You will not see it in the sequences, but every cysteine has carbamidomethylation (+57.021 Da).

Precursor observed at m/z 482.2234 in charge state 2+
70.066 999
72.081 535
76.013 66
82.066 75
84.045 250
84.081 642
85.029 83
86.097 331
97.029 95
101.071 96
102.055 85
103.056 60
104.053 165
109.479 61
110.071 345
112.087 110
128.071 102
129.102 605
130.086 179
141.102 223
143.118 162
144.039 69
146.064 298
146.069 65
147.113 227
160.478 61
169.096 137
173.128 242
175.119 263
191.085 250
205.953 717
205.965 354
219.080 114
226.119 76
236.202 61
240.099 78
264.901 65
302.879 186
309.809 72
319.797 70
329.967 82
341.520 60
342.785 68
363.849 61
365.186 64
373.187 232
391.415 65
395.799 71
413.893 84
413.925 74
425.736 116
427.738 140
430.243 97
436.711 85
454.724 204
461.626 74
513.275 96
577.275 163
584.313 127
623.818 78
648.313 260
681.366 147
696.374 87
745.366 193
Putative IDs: {"MSPAM[Oxidation]SPAR": "99%"}
Modifications: oxidation on M5; Formula: C38H66N12O13S2; Monoisotopic mass: 962.4314 Da; Bond coverage: 5 of 8; Protein match: Titin (Ttn, A2ASS6); Protein positions: 1419-1427; Protein's organism: Mus musculus; Observed mass: 962.432 Da
Fragment assignments: 70.066: imm(P), 104.053: imm(M), 112.087: imm(R-NH3), 175.119: y1, 191.085: a2, 219.080: b2, 373.187: y7++, 430.243: y4, 513.275: y5-CH4SO, 577.275: y5, 584.313: y6-CH4SO, 648.313: y6, 681.366: y7-CH4SO, 745.366: y7

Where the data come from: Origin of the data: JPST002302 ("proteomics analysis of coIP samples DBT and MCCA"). This sample is of Mus musculus origin. Sample conditions: genotype: wild type; treatment: IgG control pull-down. Cleaved with trypsin. Peptides were fragmented with HCD and the spectra were recorded on Q Exactive.